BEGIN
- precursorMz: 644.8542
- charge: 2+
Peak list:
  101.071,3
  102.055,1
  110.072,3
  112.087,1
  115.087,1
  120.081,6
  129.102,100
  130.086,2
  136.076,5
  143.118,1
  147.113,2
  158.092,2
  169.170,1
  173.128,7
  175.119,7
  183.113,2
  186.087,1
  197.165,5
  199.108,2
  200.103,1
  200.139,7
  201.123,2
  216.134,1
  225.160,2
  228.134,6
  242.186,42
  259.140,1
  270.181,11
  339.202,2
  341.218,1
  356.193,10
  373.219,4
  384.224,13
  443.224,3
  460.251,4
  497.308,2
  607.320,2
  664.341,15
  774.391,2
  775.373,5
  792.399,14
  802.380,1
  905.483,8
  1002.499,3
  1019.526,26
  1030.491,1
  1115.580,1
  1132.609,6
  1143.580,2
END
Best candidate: (cam)-VLNIQGFSPTR - 0.90
Modifications: carbamidomethylation on the N-terminus | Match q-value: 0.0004 | From protein: Alpha-1B-glycoprotein (A1bg, Q9EPH1) | Protein's organism: Rattus norvegicus | Residues whose order the peaks leave open: P9-T10
Fragment matches: {"101.071": "Q immonium", "112.087": "R-NH3 immonium", "120.081": "F immonium", "129.102": "a1+", "158.092": "y1-NH3+", "175.119": "y1+", "186.087": "int QG", "199.108": "int PT", "200.139": "int LN-CO", "228.134": "int LN", "242.186": "a2+", "259.140": "y2-NH3+", "270.181": "b2+", "341.218": "int LNI", "356.193": "y3-NH3+", "373.219": "y3+", "384.224": "b3+", "443.224": "y4-NH3+", "460.251": "y4+", "497.308": "b4+", "607.320": "y5+", "664.341": "y6+", "774.391": "y7-H2O+", "775.373": "y7-NH3+", "792.399": "y7+", "905.483": "y8+", "1002.499": "y9-NH3+", "1019.526": "y9+", "1115.580": "y10-NH3+", "1132.609": "y10+"}

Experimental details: This one is from Rattus norvegicus. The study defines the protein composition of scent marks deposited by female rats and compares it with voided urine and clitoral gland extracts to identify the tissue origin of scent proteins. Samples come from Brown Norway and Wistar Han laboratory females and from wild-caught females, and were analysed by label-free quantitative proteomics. The proteins underwent trypsin digestion.